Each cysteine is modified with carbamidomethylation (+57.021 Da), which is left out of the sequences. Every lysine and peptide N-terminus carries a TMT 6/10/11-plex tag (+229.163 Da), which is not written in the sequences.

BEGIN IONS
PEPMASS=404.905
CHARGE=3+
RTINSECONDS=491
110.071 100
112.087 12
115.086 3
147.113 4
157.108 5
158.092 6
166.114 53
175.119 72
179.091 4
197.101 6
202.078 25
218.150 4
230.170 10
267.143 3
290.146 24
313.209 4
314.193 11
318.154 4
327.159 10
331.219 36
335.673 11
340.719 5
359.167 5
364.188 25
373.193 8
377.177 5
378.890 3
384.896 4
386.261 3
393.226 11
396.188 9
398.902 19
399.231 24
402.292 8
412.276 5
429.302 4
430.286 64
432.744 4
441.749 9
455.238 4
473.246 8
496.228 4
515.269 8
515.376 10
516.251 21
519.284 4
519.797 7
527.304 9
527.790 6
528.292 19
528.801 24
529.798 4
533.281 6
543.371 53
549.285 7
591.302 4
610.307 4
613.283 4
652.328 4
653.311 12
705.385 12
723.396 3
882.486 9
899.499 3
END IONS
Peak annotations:
175.119	y1
166.114	y2++
533.281	y4
267.143	y4++
335.673	y5++
331.219	b1
430.286	b2
543.371	b3
340.719	b4++
882.486	b6
441.749	b6++
519.797	b7++
157.108	y1-H2O
158.092	y1-NH3
313.209	y2-H2O
314.193	y2-NH3
515.269	y4-H2O
516.251	y4-NH3
652.328	y5-H2O
653.311	y5-NH3
327.159	y5-NH3++
412.276	b2-H2O
432.744	b6-H2O++
402.292	a2
515.376	a3
398.902	p-H2O+++
399.231	p-NH3+++
359.167	int(SDR)
496.228	int(HSDR)
110.071	immonium H
112.087	immonium R-NH3
230.170	intact tag
Top hit: TVIHSDRR
Confidence in the match: 99%
Other possibilities: none
Formula: C48[13C]4H90N17[15N]O15; Calculated monoisotopic mass: 1211.6938 Da; Cleavages seen: 6 of 7; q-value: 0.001; Order not fixed by the main ion series: S5-D6

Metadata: Source species: Chryseobacterium sp. P567. The sample: strain: WX1; material: cells; time: 24 h; medium: doxycycline degradation medium. Digestion protease: trypsin. Which instrument and fragmentation? Orbitrap Exploris 480 and HCD.